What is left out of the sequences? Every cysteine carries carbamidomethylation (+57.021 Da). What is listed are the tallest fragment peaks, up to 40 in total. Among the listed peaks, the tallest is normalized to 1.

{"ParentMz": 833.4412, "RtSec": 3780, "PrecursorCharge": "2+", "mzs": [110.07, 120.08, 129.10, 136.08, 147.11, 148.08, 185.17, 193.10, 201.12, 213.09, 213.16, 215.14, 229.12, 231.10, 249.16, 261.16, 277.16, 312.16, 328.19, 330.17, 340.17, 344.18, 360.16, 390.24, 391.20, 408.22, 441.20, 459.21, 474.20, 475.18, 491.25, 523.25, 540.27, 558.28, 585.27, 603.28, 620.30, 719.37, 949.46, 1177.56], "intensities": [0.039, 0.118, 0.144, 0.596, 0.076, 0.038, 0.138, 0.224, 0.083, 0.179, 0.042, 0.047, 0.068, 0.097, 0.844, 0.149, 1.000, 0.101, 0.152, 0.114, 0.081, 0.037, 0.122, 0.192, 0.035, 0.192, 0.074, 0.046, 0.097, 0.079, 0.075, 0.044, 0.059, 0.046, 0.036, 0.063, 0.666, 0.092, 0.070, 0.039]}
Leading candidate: IYLVDITEVPDFNK, probability 0.99
Theoretical neutral mass: 1664.8661 Da | Mass error: +1.0 ppm | Intensity explained: 91% | Backbone bonds with an ion: 10 of 13 | Protein: Thioredoxin-like protein 4A (TXNL4A, P83876) | Organism: Homo sapiens | Stretches of unproven order: I1-Y2, D5-I6, T7-E8
Peaks accounted for:
- 120.08: imm F
- 129.10: y1-H2O
- 136.08: imm Y
- 147.11: y1
- 185.17: LV-CO internal
- 201.12: DI-CO internal
- 213.09: PD internal
- 213.16: LV internal
- 215.14: IT internal
- 229.12: DI internal
- 231.10: TE internal
- 249.16: a2
- 261.16: y2
- 277.16: b2
- 312.16: VPD internal
- 328.19: LVD internal
- 330.17: DIT internal
- 344.18: ITE internal
- 360.16: PDF internal
- 390.24: b3
- 391.20: y3-NH3
- 408.22: y3
- 441.20: EVPD internal
- 459.21: DITE internal
- 474.20: PDFN internal
- 491.25: YLVD internal
- 523.25: y4
- 603.28: y5-NH3
- 620.30: y5
- 719.37: y6
- 949.46: y8
- 1177.56: y10

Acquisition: The sample was obtained from Homo sapiens. Conditions of this sample: clinical group: histologically normal; time: adult; material: monocytes; extract: basic reversed-phase peptide fractionation; method: basic reversed-phase fractionation, LTQ Orbitrap Velos; fraction: 16. Note that fragmentation was by HCD.